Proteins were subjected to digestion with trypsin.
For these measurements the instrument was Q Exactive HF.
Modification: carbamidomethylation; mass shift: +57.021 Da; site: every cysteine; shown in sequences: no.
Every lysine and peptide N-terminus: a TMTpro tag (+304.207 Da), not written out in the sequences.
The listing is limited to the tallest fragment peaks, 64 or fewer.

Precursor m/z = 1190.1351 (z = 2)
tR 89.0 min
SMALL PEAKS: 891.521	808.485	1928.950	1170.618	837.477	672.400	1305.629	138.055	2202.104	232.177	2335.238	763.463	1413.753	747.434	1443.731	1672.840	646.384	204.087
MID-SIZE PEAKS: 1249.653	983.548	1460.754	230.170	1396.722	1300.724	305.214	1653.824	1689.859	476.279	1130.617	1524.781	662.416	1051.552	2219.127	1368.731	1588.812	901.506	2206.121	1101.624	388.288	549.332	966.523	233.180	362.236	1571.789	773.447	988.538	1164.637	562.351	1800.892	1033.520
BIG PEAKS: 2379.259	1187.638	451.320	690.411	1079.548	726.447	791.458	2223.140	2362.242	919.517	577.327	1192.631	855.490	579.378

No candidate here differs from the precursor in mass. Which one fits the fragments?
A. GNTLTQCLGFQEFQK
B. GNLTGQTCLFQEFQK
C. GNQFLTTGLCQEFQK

The answer is A, GNTLTQCLGFQEFQK. In terms of matched b and y ions, the counts are 25 for A, 17 for B and 12 for C.

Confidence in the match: 99%
Ions assigned: 2379.259 (p), 1187.638 (y(7)), 451.320 (y(1)), 690.411 (b(4)), 1079.548 (b(7)), 726.447 (y(3)), 791.458 (b(5)), 919.517 (b(6)), 577.327 (b(3)), 1192.631 (b(8)), 855.490 (y(4)), 579.378 (y(2)), 1249.653 (b(9)), 983.548 (y(5)), 1460.754 (y(9)), 1396.722 (b(10)), 1300.724 (y(8)), 305.214 (cleaved tag), 1653.824 (b(12)), 1689.859 (y(11)), 476.279 (b(2)), 1130.617 (y(6)), 1524.781 (b(11)), 662.416 (a(4)), 1051.552 (a(7)), 1368.731 (a(10)), 1588.812 (y(10)), 901.506 (b(6)-H2O), 549.332 (a(3)), 966.523 (y(5)-NH3), 362.236 (b(1)), 1571.789 (y(10)-NH3), 773.447 (b(5)-H2O), 1164.637 (a(8)), 562.351 (y(2)-NH3), 1800.892 (b(13)), 891.521 (a(6)), 1928.950 (b(14)), 1170.618 (y(7)-NH3), 837.477 (y(4)-H2O), 672.400 (b(4)-H2O), 763.463 (a(5)), 1443.731 (y(9)-NH3), 1672.840 (y(11)-NH3)